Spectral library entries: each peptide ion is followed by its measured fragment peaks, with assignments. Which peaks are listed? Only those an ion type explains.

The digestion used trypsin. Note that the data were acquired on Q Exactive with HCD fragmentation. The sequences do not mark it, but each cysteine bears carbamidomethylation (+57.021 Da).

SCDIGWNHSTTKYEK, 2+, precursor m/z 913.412
<pre>
129.102 ... 0.277 y1-H2O+
130.086 ... 0.096 y1-NH3+
136.076 ... 0.063 Y immonium
147.113 ... 0.165 y1+
159.092 ... 0.071 W immonium
220.075 ... 0.070 a2+
225.098 ... 0.052 internal HS
230.150 ... 0.048 internal TK
248.070 ... 0.317 b2+
252.109 ... 0.050 internal NH
258.145 ... 0.257 y2-H2O+
265.118 ... 0.040 internal YE-CO
276.065 ... 0.093 internal CD
276.155 ... 0.214 y2+
293.113 ... 0.048 internal YE
363.097 ... 1.000 b3+
439.219 ... 0.374 y3+
448.186 ... 0.150 a4+
476.181 ... 0.067 b4+
515.192 ... 0.053 b5-H2O+
533.203 ... 0.104 b5+
567.314 ... 0.106 y4+
668.362 ... 0.085 y5+
675.825 ... 0.132 y11++
691.285 ... 0.046 a6+
719.281 ... 0.058 b6+
732.367 ... 0.209 y12++
769.408 ... 0.083 y6+
775.839 ... 0.057 b13++
789.879 ... 0.078 y13++
840.359 ... 0.094 b14++
840.861 ... 0.117 b14++ isotope
856.440 ... 0.198 y7+
904.407 ... 0.099 prec-H2O++
904.904 ... 0.183 prec-NH3++
942.385 ... 0.054 a8+
970.384 ... 0.078 b8+
993.500 ... 0.178 y8+
1090.522 ... 0.042 y9-NH3+
1107.543 ... 0.251 y9+
1158.460 ... 0.049 b10+
1241.494 ... 0.042 b11-H2O+
1242.503 ... 0.047 b11-H2O+ isotope
1259.513 ... 0.060 b11+
1293.625 ... 0.093 y10+
1332.635 ... 0.039 y11-H2O+
1333.626 ... 0.071 y11-NH3+
1350.644 ... 0.390 y11+
1387.608 ... 0.086 b12+
1463.726 ... 0.049 y12+
1532.662 ... 0.072 b13-H2O+
1578.754 ... 0.073 y13+
</pre>
How sure: 99%

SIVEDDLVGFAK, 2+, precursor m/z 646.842
<pre>
102.055 ... 0.028 E immonium
120.081 ... 0.102 F immonium
129.102 ... 0.065 y1-H2O+
130.086 ... 0.026 y1-NH3+
147.113 ... 0.057 y1+
173.128 ... 1.000 a2+
183.113 ... 0.011 b2-H2O+
185.165 ... 0.025 internal IV-CO
200.139 ... 0.015 y2-H2O+
201.123 ... 0.564 b2+
205.097 ... 0.013 internal GF
213.159 ... 0.014 internal IV
218.150 ... 0.068 y2+
229.118 ... 0.093 internal VE
300.192 ... 0.041 b3+
304.165 ... 0.011 internal VGF
342.091 ... 0.011 internal EDD-H2O
344.145 ... 0.041 internal VED
360.104 ... 0.026 internal EDD
365.218 ... 0.040 y3+
422.240 ... 0.184 y4+
443.213 ... 0.015 internal DDLV
459.172 ... 0.022 internal VEDD
473.188 ... 0.020 internal EDDL
521.308 ... 0.067 y5+
544.262 ... 0.017 b5+
634.392 ... 0.043 y6+
749.418 ... 0.048 y7+
864.446 ... 0.124 y8+
975.478 ... 0.030 y9-H2O+
993.488 ... 0.158 y9+
1092.557 ... 0.169 y10+
</pre>
How sure: 99%

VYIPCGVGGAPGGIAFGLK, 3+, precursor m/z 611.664
<pre>
129.102 ... 0.153 y1-H2O+
130.086 ... 0.083 y1-NH3+
136.075 ... 1.000 Y immonium
147.113 ... 0.143 y1+
155.081 ... 0.086 internal PG
183.149 ... 0.113 internal IP-CO
211.144 ... 0.038 internal IP
212.103 ... 0.081 internal PGG
230.095 ... 0.056 internal PC-CO
235.144 ... 0.323 a2+
245.131 ... 0.079 b2-H2O+
249.159 ... 0.713 internal YI-CO
258.090 ... 0.163 internal PC
263.138 ... 0.362 b2+
276.133 ... 0.041 internal AFG
277.154 ... 0.195 internal YI
315.111 ... 0.216 internal PCG
317.218 ... 0.117 y3+
325.187 ... 0.073 internal PGGI
396.222 ... 0.058 internal PGGIA
414.180 ... 0.214 internal PCGV
430.255 ... 0.609 y9++
464.286 ... 0.156 y4+
471.201 ... 0.041 internal PCGVG
528.223 ... 0.077 internal PCGVGG
535.324 ... 0.142 y5+
543.291 ... 0.045 internal PGGIAF
592.321 ... 0.078 y14-NH3++
690.327 ... 0.082 b6+
705.428 ... 0.138 y7+
762.449 ... 0.415 y8+
859.502 ... 0.500 y9+
903.439 ... 0.046 b9+
1044.581 ... 0.114 y12+
</pre>
How sure: 99%

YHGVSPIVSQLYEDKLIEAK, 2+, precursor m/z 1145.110
<pre>
183.149 ... 0.036 internal PI-CO
195.088 ... 0.055 internal HG
211.144 ... 0.035 internal PI
218.150 ... 0.113 y2+
244.129 ... 0.050 internal DK
273.134 ... 0.165 a2+
294.156 ... 0.055 internal HGV
298.176 ... 0.035 internal SPI
301.129 ... 1.000 b2+
329.182 ... 0.142 y3-H2O+
340.140 ... 0.037 b3-H2O+
347.192 ... 0.115 y3+
358.151 ... 0.606 b3+
381.188 ... 0.047 internal HGVS
397.244 ... 0.036 internal VSPI
428.250 ... 0.067 internal IVSQ
429.225 ... 0.179 a4+
457.219 ... 0.292 b4+
460.277 ... 0.129 y4+
516.256 ... 0.053 a5+
526.241 ... 0.186 b5-H2O+
544.252 ... 0.298 b5+
573.361 ... 0.078 y5+
701.455 ... 0.121 y6+
726.389 ... 0.036 a7+
754.388 ... 0.102 b7+
816.486 ... 0.064 y7+
853.456 ... 0.153 b8+
940.489 ... 0.036 b9+
945.527 ... 0.046 y8+
995.049 ... 0.040 y18++
995.552 ... 0.074 y18++ isotope
1063.578 ... 0.062 y19++
1068.547 ... 0.058 b10+
1108.589 ... 0.088 y9+
1136.605 ... 0.054 prec-NH3++
1181.631 ... 0.066 b11+
1221.674 ... 0.056 y10+
1344.697 ... 0.047 b12+
1436.764 ... 0.161 y12+
1473.738 ... 0.036 b13+
1474.737 ... 0.037 b13+ isotope
1535.831 ... 0.090 y13+
1588.764 ... 0.063 b14+
1745.968 ... 0.286 y15+
1833.000 ... 0.220 y16+
1989.090 ... 0.144 y18+
</pre>
How sure: 99%